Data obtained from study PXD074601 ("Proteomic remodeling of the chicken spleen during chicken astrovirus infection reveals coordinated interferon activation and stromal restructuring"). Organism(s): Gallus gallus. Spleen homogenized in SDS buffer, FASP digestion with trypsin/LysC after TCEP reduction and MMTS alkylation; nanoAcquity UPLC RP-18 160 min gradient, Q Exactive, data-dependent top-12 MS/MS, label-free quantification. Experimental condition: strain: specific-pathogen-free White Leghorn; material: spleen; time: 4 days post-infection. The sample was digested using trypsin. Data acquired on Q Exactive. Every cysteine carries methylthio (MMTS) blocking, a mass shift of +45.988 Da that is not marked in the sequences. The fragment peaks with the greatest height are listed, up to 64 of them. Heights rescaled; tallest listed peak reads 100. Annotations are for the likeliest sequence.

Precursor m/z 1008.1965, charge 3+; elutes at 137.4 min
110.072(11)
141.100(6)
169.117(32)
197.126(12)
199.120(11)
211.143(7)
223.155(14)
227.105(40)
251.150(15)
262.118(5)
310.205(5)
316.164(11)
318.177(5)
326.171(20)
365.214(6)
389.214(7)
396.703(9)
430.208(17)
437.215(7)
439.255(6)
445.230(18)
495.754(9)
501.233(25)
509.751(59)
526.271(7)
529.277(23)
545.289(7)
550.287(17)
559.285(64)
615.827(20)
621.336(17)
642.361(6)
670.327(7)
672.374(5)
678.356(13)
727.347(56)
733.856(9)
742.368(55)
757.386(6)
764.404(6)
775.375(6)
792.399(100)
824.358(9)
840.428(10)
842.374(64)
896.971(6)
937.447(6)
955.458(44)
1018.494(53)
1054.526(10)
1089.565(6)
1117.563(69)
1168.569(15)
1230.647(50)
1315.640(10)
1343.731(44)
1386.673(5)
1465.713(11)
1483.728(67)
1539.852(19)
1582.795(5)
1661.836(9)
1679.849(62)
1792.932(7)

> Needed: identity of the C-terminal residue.
Residue: lysine (K).

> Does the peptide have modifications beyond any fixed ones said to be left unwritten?
Yes. Modification list: deamidation on N22.

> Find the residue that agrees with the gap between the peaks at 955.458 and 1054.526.
The peaks are 99.068 apart, matching valine (V) with residue mass 99.068.

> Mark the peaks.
[(318.177, "y3 +GNK"), (389.214, "y4 +A"), (526.271, "y5 +H"), (670.327, "y7 +GS"), (727.347, "y8 +G"), (842.374, "y9 +N[Deamidated]"), (955.458, "y10 +I"), (1054.526, "y11 +V"), (1168.569, "y12 +N"), (1315.640, "y13 +F"), (1386.673, "y14 +A"), (1483.728, "y15 +P"), (742.368, "y15++"), (1582.795, "y16 +V"), (1679.849, "y17 +P"), (840.428, "y17++"), (1792.932, "y18 +L"), (896.971, "y18++"), (251.150, "b2 +HI"), (437.215, "b4 +AD"), (621.336, "b6 +LA"), (678.356, "b7 +G"), (792.399, "b8 +N"), (396.703, "b8++"), (445.230, "b9++ +P"), (1018.494, "b10 +E"), (509.751, "b10++"), (1117.563, "b11 +V"), (559.285, "b11++"), (1230.647, "b12 +I"), (615.827, "b12++"), (1343.731, "b13 +L"), (672.374, "b13++"), (1539.852, "b15 +PV"), (824.358, "y9-H2O"), (937.447, "y10-H2O"), (1465.713, "y15-H2O"), (733.856, "y15-NH3++"), (1661.836, "y17-H2O"), (775.375, "b8-NH3"), (501.233, "b10-NH3++"), (223.155, "a2"), (764.404, "a8"), (1089.565, "a11"), (211.143, "internal-LP"), (262.118, "internal-FN"), (316.164, "internal-PAF"), (326.171, "internal-PEV"), (430.208, "internal-PAFN"), (439.255, "internal-PEVI"), (529.277, "internal-PAFNV"), (642.361, "internal-PAFNVI"), (110.072, "Imm-H")]

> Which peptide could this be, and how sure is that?
HIADLAGNPEVILPVPAFNVIN[Deamidated]GGSHAGNK, 99%

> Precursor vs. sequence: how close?
We calculate m/z 1008.1963, so the error is +0.1 ppm.